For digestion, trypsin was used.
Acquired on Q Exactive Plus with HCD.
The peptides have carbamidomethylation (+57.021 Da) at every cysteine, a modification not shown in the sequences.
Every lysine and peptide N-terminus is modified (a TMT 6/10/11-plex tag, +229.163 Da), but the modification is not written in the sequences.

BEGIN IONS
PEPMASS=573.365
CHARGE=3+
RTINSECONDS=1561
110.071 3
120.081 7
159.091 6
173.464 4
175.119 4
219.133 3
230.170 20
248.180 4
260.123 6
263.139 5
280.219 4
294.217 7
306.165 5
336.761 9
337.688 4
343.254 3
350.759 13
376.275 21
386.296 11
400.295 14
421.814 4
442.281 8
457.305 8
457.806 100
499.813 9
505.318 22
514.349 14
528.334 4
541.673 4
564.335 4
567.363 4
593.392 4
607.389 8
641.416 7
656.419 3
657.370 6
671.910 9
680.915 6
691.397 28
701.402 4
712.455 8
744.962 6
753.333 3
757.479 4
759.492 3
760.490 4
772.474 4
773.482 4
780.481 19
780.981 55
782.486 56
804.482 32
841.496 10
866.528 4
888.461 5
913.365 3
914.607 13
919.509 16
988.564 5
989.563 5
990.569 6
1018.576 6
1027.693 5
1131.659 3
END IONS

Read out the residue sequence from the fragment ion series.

With m/z 573.365 and charge 3+, the precursor has a neutral mass of 1717.073 Da.

y ladder, starting at 19.018 for water plus a proton, read from the C-terminus:
y1 376.275: +357.257 = K(+229.16)
y2 505.318: +129.043 = E
y3 691.397: +186.079 = W
y4 804.482: +113.085 = L/I
y5 919.509: +115.027 = D
y6 1018.576: +99.067 = V
y7 1131.659: +113.083 = L/I
Delta (MH+ - last y): 586.42 = K(+229.16) with the terminal +229.16

We read the b series from the N-terminus, starting from a proton (1.007):
b ion 914.607: +913.600 = a gap (residues unknown)
b ion 1027.693: +113.086 = L/I
MH+ - H2O - last b ion: 672.38 = a gap (residues unknown)

Peptide match KLVDIWEK; calc. mass 1717.075 Da. The mass differences alone cannot distinguish L from I.

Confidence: almost certain, 99%
Identified fragments:
457.806,b4++
804.482,y4
691.397,y3
505.318,y2
376.275,y1
230.170,tag ion
919.509,y5
514.349,b5++
400.295,b3++
350.759,b2++
914.607,b4
671.910,b7++
607.389,b6++
294.217,b1++
1018.576,y6
159.091,W immonium
1027.693,b5
567.363,p-H2O+++
337.688,y3-NH3++
1131.659,y7